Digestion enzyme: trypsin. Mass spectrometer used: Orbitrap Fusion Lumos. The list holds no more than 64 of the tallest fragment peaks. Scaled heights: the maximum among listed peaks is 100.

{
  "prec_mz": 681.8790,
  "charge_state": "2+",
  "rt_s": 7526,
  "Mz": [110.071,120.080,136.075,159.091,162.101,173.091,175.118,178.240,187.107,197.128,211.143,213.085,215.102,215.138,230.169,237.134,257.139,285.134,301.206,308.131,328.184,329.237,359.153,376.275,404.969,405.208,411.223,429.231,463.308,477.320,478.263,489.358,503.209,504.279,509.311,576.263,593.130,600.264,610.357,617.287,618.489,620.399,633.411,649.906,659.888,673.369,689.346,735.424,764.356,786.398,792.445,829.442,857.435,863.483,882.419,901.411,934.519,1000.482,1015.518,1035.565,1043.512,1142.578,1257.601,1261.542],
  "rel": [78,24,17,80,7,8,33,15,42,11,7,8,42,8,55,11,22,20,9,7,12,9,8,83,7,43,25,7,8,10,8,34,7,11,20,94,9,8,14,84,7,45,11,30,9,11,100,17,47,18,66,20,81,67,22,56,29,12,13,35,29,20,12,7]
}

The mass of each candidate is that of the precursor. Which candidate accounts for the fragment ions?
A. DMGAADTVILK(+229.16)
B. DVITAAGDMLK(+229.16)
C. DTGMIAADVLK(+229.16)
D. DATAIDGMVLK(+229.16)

The answer is DVITAAGDMLK(+229.16), option B.

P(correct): 99%
Annotation: 187.107: a2 | 215.102: b2 | 230.169: cleaved tag | 328.184: b3 | 376.275: y1 | 411.223: b4-H2O | 429.231: b4 | 489.358: y2 | 620.399: y3 | 673.369: p-NH3²⁺ | 735.424: y4 | 792.445: y5 | 863.483: y6 | 934.519: y7 | 1035.565: y8